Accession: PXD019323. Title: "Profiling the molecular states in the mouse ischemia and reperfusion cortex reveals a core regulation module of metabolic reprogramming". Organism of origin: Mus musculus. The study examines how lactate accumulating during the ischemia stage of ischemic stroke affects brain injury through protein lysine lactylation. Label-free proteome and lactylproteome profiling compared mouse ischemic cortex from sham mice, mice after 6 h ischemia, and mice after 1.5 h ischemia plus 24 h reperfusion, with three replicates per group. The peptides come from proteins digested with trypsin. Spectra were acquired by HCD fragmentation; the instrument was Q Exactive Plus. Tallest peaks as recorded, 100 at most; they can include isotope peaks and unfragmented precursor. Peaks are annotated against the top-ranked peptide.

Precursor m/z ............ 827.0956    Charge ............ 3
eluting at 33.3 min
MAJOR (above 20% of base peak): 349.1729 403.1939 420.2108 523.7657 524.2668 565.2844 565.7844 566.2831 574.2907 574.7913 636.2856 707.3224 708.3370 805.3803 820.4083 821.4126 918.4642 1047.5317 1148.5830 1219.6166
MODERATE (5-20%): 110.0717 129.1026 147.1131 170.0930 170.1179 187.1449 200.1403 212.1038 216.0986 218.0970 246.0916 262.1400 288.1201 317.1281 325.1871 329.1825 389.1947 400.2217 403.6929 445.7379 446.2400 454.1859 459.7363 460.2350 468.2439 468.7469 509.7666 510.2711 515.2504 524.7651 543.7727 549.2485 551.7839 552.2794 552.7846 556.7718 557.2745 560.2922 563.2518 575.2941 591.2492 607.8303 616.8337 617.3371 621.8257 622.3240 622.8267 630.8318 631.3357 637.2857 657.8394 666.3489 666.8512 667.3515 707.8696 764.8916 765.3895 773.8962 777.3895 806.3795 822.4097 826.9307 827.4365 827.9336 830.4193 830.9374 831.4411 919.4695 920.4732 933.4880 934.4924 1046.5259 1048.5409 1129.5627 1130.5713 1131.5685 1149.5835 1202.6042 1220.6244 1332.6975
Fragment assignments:
- imm H, 110.0717
- y1-H2O, 129.1026
- y1, 147.1131
- internal TN, 216.0986
- a2, 218.0970
- b2, 246.0916
- y2, 262.1400
- internal ASE, 288.1201
- b3, 317.1281
- internal TNL, 329.1825
- y3, 349.1729
- internal LATN, 400.2217
- b6 2+, 403.1939
- b6 2+ iso1, 403.6929
- y4, 420.2108
- b4, 454.1859
- b7 2+, 459.7363
- b7 2+ iso1, 460.2350
- b8-NH3 2+, 515.2504
- b8 2+, 523.7657
- b8 2+ iso1, 524.2668
- b8 2+ iso2, 524.7651
- y5, 549.2485
- internal AHHK[+86.0368], 560.2922
- a5, 563.2518
- b9-H2O 2+, 565.2844
- b9-H2O 2+ iso1, 565.7844
- b9-H2O 2+ iso2, 566.2831
- b9 2+, 574.2907
- b9 2+ iso1, 574.7913
- b9 2+ iso2, 575.2941
- b5, 591.2492
- b10-H2O 2+, 621.8257
- b10-H2O 2+ iso1, 622.3240
- b10-H2O 2+ iso2, 622.8267
- b10 2+, 630.8318
- b10 2+ iso1, 631.3357
- y6, 636.2856
- y6 iso1, 637.2857
- b11-NH3 2+, 657.8394
- b11 2+, 666.3489
- y13 2+, 666.8512
- y13 2+ iso1, 667.3515
- y7, 707.3224
- b12-H2O 2+, 707.8696
- b13-H2O 2+, 764.8916
- b13-NH3 2+, 765.3895
- b13 2+, 773.8962
- a6, 777.3895
- b6, 805.3803
- b6 iso1, 806.3795
- y8, 820.4083
- y8 iso1, 821.4126
- y8 iso2, 822.4097
- b7, 918.4642
- b7 iso1, 919.4695
- b7 iso2, 920.4732
- y9, 933.4880
- y9 iso1, 934.4924
- b8, 1046.5259
- y10, 1047.5317
- y10 iso1, 1048.5409
- b9-H2O, 1129.5627
- b9-H2O iso1, 1130.5713
- b9-H2O iso2, 1131.5685
- y11, 1148.5830
- y11 iso1, 1149.5835
- y12-NH3, 1202.6042
- y12, 1219.6166
- y12 iso1, 1220.6244
- y13, 1332.6975
Peptide: NMAHHK[+86.0368]LQTLATNLLASEASDK (90%)
Modifications: hydroxyisobutyrylation on K6
Chemical formula: C105H175N31O36S
Theoretical neutral mass: 2478.2537 Da
Matched intensity: 82%
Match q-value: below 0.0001
Species: Mus musculus
Measured neutral mass: 2478.265 Da